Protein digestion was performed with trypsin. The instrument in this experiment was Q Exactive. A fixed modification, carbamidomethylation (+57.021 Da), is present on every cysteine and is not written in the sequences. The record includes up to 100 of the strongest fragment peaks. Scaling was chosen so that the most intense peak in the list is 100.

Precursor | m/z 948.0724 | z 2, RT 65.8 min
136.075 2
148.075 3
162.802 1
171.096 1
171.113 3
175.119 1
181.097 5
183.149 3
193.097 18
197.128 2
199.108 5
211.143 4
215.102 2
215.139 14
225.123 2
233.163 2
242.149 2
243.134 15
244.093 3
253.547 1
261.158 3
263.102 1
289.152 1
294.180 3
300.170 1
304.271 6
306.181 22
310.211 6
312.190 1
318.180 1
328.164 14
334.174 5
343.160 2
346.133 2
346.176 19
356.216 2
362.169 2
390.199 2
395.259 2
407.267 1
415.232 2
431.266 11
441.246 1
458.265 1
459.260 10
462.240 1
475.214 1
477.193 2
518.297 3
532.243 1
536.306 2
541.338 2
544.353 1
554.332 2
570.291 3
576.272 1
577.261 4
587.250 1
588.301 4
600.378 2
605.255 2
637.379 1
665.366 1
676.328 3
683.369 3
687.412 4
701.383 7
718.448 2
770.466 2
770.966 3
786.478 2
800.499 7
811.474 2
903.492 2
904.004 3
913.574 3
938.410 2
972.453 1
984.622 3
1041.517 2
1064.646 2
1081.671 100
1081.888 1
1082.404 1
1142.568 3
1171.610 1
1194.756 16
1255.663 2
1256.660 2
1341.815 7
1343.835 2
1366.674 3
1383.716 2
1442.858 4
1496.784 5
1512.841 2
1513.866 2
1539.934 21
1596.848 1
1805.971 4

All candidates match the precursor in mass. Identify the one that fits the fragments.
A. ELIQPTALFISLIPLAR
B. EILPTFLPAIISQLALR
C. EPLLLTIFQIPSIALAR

(B)
The number of matched b and y ions is 5 for A, 16 for B and 2 for C.

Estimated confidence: 0.99
Labelled peaks: 175.119 = y1 | 600.378 = y5 | 687.412 = y6 | 800.499 = y7 | 913.574 = y8 | 984.622 = y9 | 1081.671 = y10 | 541.338 = y10 2+ | 1194.756 = y11 | 1341.815 = y12 | 1442.858 = y13 | 1539.934 = y14 | 770.466 = y14 2+ | 243.134 = b2 | 356.216 = b3 | 701.383 = b6 | 1064.646 = y10-NH3 | 225.123 = b2-H2O | 536.306 = b5-H2O | 683.369 = b6-H2O | 215.139 = a2 | 171.113 = internal PT-CO | 181.097 = internal PT-H2O | 183.149 = internal LP-CO | 199.108 = internal PT | 211.143 = internal LP | 233.163 = internal FL-CO | 242.149 = internal QL | 261.158 = internal FL | 294.180 = internal LPT-H2O | 312.190 = internal LPT | 328.164 = internal PTF-H2O | 346.176 = internal PTF | 459.260 = internal LPTF | 770.966 = y14 2+ M+1